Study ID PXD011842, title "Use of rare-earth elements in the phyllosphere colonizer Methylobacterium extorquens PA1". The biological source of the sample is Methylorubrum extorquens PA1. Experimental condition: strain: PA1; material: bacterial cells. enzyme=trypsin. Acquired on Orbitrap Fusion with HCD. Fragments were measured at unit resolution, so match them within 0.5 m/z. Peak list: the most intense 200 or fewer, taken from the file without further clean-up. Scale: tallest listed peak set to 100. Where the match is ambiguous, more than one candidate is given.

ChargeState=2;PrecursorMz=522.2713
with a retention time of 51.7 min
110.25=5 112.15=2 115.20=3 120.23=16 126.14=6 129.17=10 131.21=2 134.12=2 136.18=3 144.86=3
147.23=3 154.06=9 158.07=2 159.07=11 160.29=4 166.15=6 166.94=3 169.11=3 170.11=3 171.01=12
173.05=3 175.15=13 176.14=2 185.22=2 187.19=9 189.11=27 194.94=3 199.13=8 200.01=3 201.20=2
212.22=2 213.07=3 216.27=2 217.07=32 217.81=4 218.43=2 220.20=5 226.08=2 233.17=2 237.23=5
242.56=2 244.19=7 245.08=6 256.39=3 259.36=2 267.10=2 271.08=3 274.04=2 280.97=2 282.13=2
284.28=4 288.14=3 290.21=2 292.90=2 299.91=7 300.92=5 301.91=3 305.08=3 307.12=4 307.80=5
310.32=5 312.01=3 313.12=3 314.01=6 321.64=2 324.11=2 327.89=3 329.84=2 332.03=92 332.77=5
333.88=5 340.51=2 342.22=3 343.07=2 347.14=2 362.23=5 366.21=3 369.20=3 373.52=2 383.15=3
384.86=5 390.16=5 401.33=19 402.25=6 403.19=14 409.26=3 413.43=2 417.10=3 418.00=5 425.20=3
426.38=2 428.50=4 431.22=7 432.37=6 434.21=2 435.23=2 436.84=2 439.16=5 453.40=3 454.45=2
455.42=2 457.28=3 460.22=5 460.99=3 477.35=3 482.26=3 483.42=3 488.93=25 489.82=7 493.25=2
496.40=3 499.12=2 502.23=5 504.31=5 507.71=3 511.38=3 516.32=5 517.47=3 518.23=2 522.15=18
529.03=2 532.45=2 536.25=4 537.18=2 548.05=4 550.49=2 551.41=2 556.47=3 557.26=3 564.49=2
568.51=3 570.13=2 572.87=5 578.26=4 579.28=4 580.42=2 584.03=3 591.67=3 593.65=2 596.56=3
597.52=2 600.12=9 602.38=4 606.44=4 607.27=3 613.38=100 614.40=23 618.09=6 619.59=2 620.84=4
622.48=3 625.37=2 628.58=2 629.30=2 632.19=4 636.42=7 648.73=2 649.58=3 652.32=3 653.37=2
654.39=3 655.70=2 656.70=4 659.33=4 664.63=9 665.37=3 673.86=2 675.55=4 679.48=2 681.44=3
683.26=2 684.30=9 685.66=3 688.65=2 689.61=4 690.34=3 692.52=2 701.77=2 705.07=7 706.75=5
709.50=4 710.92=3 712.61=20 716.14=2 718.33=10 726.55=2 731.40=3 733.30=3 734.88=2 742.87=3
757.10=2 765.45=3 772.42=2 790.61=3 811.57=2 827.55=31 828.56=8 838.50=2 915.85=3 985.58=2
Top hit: SEDVPDLIR (almost certain, 99%)
Mods: none | Formula: C44H74N12O17 | Theoretical neutral mass: 1042.5295 Da | Error: -1.4 ppm | Cleavages seen: 7 of 8 | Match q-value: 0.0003 | Protein's organism: Methylorubrum extorquens | Precursor neutral mass: 1042.528 Da
Annotation: 175.15 is y1, 189.11 is a2, 199.13 is b2-H2O, 217.07 is b2, 288.14 is y2, 332.03 is b3, 401.33 is y3, 402.25 is y3 M+1, 403.19 is a4, 431.22 is b4, 516.32 is y4, 613.38 is y5, 614.40 is y5 M+1, 712.61 is y6, 827.55 is y7, 828.56 is y7 M+1